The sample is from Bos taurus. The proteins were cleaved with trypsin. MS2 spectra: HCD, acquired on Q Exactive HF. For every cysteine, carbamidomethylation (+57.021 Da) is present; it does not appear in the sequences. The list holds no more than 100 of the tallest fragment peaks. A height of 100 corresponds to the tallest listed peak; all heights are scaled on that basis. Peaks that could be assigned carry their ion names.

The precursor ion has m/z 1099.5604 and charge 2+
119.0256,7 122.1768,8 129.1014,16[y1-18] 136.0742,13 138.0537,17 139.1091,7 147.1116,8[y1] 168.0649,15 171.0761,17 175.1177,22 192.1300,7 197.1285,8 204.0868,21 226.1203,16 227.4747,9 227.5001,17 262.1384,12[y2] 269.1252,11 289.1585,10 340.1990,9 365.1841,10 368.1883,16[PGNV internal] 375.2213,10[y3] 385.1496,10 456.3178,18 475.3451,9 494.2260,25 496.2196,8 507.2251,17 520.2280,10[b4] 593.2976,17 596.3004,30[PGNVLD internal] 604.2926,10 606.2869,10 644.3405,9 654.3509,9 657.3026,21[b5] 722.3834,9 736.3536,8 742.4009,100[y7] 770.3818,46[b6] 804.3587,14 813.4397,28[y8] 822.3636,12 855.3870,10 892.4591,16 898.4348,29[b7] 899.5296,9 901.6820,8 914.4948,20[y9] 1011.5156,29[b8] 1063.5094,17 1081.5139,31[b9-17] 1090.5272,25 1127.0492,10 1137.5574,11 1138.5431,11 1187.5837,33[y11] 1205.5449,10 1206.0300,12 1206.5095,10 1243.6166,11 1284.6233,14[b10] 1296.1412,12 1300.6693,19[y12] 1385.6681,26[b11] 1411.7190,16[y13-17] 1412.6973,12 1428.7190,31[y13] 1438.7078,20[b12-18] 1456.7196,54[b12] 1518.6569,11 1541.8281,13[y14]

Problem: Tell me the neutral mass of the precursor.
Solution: The m/z less the proton mass (1.00728), all multiplied by 2, is 2197.106 Da.

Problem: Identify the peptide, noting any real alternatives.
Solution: FKEDHIQLSWTAPGNVLDK
Conf.: very strong, 99%

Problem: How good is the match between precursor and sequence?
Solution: Error in ppm: -4.8 (calculated m/z 1099.5657).

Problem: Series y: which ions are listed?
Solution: y1, y2, y3, y7, y8, y9, y11, y12, y13 and y14.

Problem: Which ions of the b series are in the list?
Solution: b4, b5, b6, b7, b8, b10, b11 and b12.